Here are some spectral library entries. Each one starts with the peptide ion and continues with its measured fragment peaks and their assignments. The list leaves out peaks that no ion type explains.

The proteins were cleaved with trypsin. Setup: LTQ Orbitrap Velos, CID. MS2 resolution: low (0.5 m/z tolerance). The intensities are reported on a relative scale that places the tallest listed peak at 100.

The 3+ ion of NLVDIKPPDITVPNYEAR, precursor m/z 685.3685
327.22;6 "b3", 375.31;15 "y3", 442.28;3 "b4", 555.37;14 "b5", 556.41;6 "b5+i", 595.08;21 "b11-18^2", 604.07;16 "b11^2", 644.60;50 "b12-18^2",
652.52;6 "y5", 653.68;19 "b12^2", 749.45;100 "y6", 807.29;10 "y14^2", 848.48;6 "y7", 849.51;3 "y7+i", 864.76;70 "y15^2", 914.30;98 "y16^2",
949.54;4 "y8", 1206.77;4 "b11", 1305.88;5 "b12", 1306.90;4 "b12+i"
Conf.: confident

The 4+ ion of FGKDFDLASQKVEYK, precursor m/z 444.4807
310.21;23 "y2", 355.87;38 "b6^2 or y9^3", 412.36;19 "b7^2", 421.27;3 "y3-18", 467.97;14 "y8-18^2", 476.99;100 "y8^2", 524.54;13 "y13^3 or y9-18^2", 533.54;40 "y9^2",
543.60;79 "y14^3 or b14^3", 591.01;10 "y10^2", 595.09;19 "b5", 596.07;3 "b5+i", 666.40;7 "y5", 667.45;3 "y5+i", 710.42;19 "b6", 711.40;7 "b6+i",
722.07;4 "y12^2", 823.50;5 "b7", 824.47;2 "b7+i"
Conf.: confident

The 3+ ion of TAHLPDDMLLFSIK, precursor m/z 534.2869
260.23;3 "y2", 304.32;9 "y5^2", 347.26;12 "y3", 423.39;3 "b4", 426.54;9 "y7^2", 432.30;15 "b8-18^2", 441.34;47 "b8^2", 475.05;9 "y8-18^2",
483.92;24 "y8^2", 488.89;33 "b9-18^2", 494.38;66 "y4", 495.37;13 "y4+i", 497.94;100 "b9^2", 545.44;17 "b10-18^2", 554.49;35 "b10^2", 607.44;97 "y5",
608.45;28 "y5+i", 635.36;4 "b6", 671.60;8 "b12^2", 720.57;47 "y6", 721.59;12 "y6+i", 750.48;13 "b7 or y13^2", 881.49;33 "b8", 882.46;11 "b8+i",
994.58;15 "b9", 995.58;6 "b9+i"
Conf.: confident